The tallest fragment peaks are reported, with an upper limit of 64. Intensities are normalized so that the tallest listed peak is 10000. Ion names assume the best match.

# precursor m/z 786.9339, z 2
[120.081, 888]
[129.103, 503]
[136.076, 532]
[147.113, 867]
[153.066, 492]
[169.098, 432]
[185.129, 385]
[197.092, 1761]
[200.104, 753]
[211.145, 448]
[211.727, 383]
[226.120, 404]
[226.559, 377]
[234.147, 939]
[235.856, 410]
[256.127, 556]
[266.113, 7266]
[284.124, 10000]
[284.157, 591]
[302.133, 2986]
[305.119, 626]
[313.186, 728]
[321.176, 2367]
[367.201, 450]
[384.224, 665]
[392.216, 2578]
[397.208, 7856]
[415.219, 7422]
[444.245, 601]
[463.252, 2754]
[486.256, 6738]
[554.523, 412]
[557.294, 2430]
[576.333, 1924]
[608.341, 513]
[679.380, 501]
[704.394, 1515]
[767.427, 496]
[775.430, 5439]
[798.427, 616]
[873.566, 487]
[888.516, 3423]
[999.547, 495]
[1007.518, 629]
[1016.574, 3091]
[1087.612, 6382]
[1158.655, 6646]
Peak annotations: y1 +K at 147.113, y2 +S at 234.147, y3 +S at 321.176, y4 +A at 392.216, y5 +A at 463.252, y6 +I at 576.333, y7 +Q at 704.394, y8 +A at 775.430, y9 +L at 888.516, y10 +Q at 1016.574, y11 +A at 1087.612, y12 +A at 1158.655, b3 +(ac)-ATS at 302.133, b4 +L at 415.219, b5 +A at 486.256, b6 +A at 557.294, y1-H2O at 129.103, y10-NH3 at 999.547, b2-H2O at 197.092, b3-H2O at 284.124, b4-H2O at 397.208, internal LA at 185.129, internal AQ at 200.104, internal AQL at 313.186, internal LAAQ at 384.224
Top hit: (ac)-ATSLAAQLAQIAASSK - confident
Mods: acetylation on the N-terminus
Formula: C67H117N19O24
Precursor error: +0.9 ppm
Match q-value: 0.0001
Observed mass: 1571.853 Da
Order not shown by the fragments: A1-S3

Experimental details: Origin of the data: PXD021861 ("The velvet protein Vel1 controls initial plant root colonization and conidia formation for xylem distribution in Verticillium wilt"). Sample: Verticillium dahliae JR2. Sample conditions: strain: JR2; material: mycelium; medium: potato dextrose medium; time: 72 h growth; extract: GFP-Trap affinity pull-down. Proteolysis: trypsin. Instrument used: Q Exactive HF. Multiply charged fragments may be listed at their singly charged m/z, since the data were charge-deconvoluted.